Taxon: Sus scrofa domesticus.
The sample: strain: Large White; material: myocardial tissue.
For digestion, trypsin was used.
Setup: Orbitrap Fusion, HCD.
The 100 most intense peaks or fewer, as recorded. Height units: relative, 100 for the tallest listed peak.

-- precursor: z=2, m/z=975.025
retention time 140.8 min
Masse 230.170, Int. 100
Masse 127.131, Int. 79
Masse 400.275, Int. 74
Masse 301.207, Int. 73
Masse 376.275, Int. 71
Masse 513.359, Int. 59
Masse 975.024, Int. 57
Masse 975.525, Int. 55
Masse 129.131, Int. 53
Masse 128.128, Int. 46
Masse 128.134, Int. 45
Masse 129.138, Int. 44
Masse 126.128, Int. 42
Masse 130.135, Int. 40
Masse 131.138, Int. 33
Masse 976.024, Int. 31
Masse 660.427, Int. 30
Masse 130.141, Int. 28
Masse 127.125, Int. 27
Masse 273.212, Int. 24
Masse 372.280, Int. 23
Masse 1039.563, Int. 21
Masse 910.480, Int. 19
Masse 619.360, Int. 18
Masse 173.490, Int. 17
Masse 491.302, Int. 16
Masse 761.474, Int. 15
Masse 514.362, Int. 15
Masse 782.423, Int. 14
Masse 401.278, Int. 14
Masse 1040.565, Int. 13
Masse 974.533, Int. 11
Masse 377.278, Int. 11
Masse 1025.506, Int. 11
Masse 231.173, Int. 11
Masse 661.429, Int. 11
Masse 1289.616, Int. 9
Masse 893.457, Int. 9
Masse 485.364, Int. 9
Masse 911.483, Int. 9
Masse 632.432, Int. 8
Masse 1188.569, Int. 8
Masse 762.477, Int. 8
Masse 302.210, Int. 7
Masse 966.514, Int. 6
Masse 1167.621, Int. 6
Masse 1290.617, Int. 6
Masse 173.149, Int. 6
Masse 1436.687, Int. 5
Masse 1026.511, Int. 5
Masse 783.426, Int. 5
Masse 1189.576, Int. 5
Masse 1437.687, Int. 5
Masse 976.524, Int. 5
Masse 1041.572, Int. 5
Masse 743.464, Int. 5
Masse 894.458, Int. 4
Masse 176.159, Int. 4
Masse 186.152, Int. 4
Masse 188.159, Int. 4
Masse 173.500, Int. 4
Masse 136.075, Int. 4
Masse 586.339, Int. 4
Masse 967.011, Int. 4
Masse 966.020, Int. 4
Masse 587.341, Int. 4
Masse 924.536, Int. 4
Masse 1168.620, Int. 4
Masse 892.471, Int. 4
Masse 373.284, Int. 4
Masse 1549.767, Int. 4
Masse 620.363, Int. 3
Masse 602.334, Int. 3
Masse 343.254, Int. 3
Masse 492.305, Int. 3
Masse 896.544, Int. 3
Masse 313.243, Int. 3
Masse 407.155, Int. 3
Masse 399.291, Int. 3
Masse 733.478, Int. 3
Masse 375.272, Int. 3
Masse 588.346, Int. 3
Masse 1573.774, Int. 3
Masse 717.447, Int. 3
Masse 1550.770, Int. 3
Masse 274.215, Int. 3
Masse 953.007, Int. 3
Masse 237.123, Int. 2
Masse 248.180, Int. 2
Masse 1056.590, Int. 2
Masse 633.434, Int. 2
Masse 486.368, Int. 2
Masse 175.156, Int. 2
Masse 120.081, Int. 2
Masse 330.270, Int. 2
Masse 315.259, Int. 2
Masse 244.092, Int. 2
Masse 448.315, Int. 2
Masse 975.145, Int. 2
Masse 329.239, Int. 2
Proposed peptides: {"(+229.16)-AVLFTYDQYQDK(+229.16)": "99%"}
Elemental formula: C85[13C]8H139N17[15N]2O26
Explained intensity: 94%
Bonds covered: 11 of 11
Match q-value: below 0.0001
Precursor neutral mass: 1948.035 Da
Residues the ladder does not order: none
Peak identities: {"376.275": "y1", "491.302": "y2", "619.360": "y3", "782.423": "y4", "910.480": "y5", "1025.506": "y6", "1188.569": "y7", "1289.616": "y8", "1436.687": "y9", "1549.767": "y10", "301.207": "b1", "400.275": "b2", "513.359": "b3", "660.427": "b4", "761.474": "b5", "924.536": "b6", "1039.563": "b7", "1167.621": "b8", "1573.774": "b11", "602.334": "y3-17", "892.471": "y5-18", "893.457": "y5-17", "743.464": "b5-18", "273.212": "a1", "372.280": "a2", "485.364": "a3", "632.432": "a4", "733.478": "a5", "896.544": "a6", "966.020": "prec-18(2+)", "966.514": "prec-17(2+)", "975.024": "prec(2+)", "244.092": "internal DQ", "407.155": "internal YDQ", "120.081": "imm F", "136.075": "imm Y", "230.170": "intact tag", "126.128": "tag reporter", "127.125": "tag reporter", "127.131": "tag reporter", "128.128": "tag reporter", "128.134": "tag reporter", "129.131": "tag reporter", "129.138": "tag reporter", "130.135": "tag reporter", "130.141": "tag reporter", "131.138": "tag reporter", "231.173": "intact tag+i", "274.215": "a1+i", "302.210": "b1+i", "373.284": "a2+i", "377.278": "y1+i", "401.278": "b2+i", "486.368": "a3+i", "492.305": "y2+i", "514.362": "b3+i", "620.363": "y3+i", "633.434": "a4+i", "661.429": "b4+i", "762.477": "b5+i", "783.426": "y4+i", "894.458": "y5-17+i", "911.483": "y5+i", "967.011": "prec-17(2+)+i", "975.525": "prec(2+)+i", "976.024": "prec(2+)+2i", "976.524": "prec(2+)+3i", "1026.511": "y6+i", "1040.565": "b7+i", "1041.572": "b7+2i", "1168.620": "b8+i", "1189.576": "y7+i", "1290.617": "y8+i", "1437.687": "y9+i", "1550.770": "y10+i"}